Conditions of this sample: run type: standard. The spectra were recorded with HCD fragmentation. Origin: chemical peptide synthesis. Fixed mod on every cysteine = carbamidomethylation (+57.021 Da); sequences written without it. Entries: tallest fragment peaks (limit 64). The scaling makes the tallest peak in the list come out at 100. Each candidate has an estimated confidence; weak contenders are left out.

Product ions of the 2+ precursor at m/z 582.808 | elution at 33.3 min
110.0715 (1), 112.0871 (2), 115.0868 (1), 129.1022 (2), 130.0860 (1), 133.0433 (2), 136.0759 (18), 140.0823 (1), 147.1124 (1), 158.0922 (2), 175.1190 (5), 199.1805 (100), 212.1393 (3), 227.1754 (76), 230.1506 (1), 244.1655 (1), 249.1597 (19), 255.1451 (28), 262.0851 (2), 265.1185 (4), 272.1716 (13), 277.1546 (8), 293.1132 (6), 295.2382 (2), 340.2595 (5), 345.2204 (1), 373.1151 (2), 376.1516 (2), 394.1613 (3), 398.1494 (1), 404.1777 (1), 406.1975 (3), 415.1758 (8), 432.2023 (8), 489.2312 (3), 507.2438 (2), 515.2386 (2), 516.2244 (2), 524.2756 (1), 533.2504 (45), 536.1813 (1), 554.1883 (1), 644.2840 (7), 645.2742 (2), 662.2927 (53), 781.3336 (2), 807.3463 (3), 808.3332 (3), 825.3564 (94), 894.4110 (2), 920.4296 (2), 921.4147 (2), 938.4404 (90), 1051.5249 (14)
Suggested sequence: ILLYETCPR
Match probability: 99%
Close rivals: nothing close
Molecular formula: C52H85N13O15S
Calculated monoisotopic mass: 1163.6009 Da
Explained intensity: 96%
Bonds covered: 8 of 8
Order not fixed by the main ion series: none
Fragment ions:
110.0715 1 unknown
112.0871 2 imm R-NH3
115.0868 1 unknown
129.1022 2 unknown
130.0860 1 unknown
133.0433 2 imm C(cam)
136.0759 18 imm Y
140.0823 1 unknown
147.1124 1 unknown
158.0922 2 y1-NH3
175.1190 5 y1
199.1805 100 a2
212.1393 3 unknown
227.1754 76 b2
230.1506 1 unknown
244.1655 1 unknown
249.1597 19 int. LY-CO
255.1451 28 y2-NH3
262.0851 2 int. TC
265.1185 4 int. YE-CO
272.1716 13 y2
277.1546 8 int. LY
293.1132 6 int. YE
295.2382 2 unknown
340.2595 5 b3
345.2204 1 unknown
373.1151 2 unknown
376.1516 2 int. YET-H2O
394.1613 3 int. YET
398.1494 1 unknown
404.1777 1 y6-H2O++
406.1975 3 int. LYE
415.1758 8 y3-NH3
432.2023 8 y3
489.2312 3 unknown
507.2438 2 int. LYET
515.2386 2 y4-H2O
516.2244 2 y4-NH3
524.2756 1 unknown
533.2504 45 y4
536.1813 1 unknown
554.1883 1 int. YETC
644.2840 7 y5-H2O
645.2742 2 unknown
662.2927 53 y5
781.3336 2 unknown
807.3463 3 y6-H2O
808.3332 3 y6-NH3
825.3564 94 y6
894.4110 2 unknown
920.4296 2 y7-H2O
921.4147 2 y7-NH3
938.4404 90 y7
1051.5249 14 y8